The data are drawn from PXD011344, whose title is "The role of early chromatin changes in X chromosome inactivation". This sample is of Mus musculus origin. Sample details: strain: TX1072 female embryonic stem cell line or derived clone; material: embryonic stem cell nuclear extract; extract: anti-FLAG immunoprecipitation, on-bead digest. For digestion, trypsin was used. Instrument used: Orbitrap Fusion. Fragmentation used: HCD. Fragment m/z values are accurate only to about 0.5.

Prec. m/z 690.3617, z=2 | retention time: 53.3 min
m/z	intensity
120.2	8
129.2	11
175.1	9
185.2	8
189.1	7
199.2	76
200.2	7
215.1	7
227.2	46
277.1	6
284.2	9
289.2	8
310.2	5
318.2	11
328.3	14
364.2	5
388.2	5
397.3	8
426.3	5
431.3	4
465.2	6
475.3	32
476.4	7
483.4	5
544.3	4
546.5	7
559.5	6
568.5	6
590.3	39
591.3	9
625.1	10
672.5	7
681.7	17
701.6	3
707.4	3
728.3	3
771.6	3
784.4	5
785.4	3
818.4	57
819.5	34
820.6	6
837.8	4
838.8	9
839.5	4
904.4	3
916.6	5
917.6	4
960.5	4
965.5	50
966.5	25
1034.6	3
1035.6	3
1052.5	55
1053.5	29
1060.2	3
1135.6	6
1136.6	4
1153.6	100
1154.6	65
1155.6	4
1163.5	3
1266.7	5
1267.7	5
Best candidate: LLTSFEVDSVNR
Probability: 99%
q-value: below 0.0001
Taxon: Mus musculus
Assignments:
m/z 175.1: y1
m/z 289.2: y2
m/z 388.2: y3
m/z 475.3: y4
m/z 590.3: y5
m/z 818.4: y7
m/z 965.5: y8
m/z 483.4: y8^2+
m/z 1052.5: y9
m/z 1153.6: y10
m/z 1266.7: y11
m/z 227.2: b2
m/z 328.3: b3
m/z 1034.6: y9-18
m/z 1135.6: y10-18
m/z 625.1: y11-18^2+
m/z 310.2: b3-18
m/z 397.3: b4-18
m/z 544.3: b5-18
m/z 199.2: a2
m/z 681.7: prec-18^2+
m/z 120.2: imm. F
m/z 476.4: y4 isotope
m/z 591.3: y5 isotope
m/z 819.5: y7 isotope
m/z 966.5: y8 isotope
m/z 1053.5: y9 isotope
m/z 1154.6: y10 isotope
m/z 1267.7: y11 isotope